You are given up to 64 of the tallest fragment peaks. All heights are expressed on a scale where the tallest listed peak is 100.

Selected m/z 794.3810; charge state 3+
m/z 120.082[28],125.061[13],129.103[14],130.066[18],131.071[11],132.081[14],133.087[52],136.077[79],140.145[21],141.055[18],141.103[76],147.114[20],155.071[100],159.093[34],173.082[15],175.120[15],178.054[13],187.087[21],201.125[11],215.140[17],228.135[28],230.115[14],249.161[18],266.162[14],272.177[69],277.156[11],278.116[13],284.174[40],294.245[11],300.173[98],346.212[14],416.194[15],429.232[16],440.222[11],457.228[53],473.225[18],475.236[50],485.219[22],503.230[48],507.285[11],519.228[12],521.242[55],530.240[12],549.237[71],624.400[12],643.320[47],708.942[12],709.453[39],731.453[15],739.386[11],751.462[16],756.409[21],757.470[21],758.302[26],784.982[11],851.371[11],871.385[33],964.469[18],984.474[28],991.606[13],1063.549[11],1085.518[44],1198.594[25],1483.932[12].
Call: LWLYNSENYLTLLDDEDHK (prob. 90%)
Mods: none | Elemental formula: C108H157N25O36 | Mass error: -0.5 ppm | Share of listed intensity explained: 30% | Backbone bonds with an ion: 8 of 18 | Organism: Homo sapiens
Assignments: 147.114 -> y1; 284.174 -> y2; 758.302 -> y6; 871.385 -> y7; 984.474 -> y8; 1085.518 -> y9; 1198.594 -> y10; 300.173 -> b2; 129.103 -> y1-H2O; 266.162 -> y2-H2O; 272.177 -> a2; 136.077 -> Imm-Y; 159.093 -> Imm-W

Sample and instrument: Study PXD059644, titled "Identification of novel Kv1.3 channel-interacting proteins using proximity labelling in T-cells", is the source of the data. The sample was prepared from Homo sapiens. The proteins had been digested by trypsin. Which instrument? Q Exactive. The peak lists were processed by MaxQuant, which moves fragments of known charge to their 1+ m/z.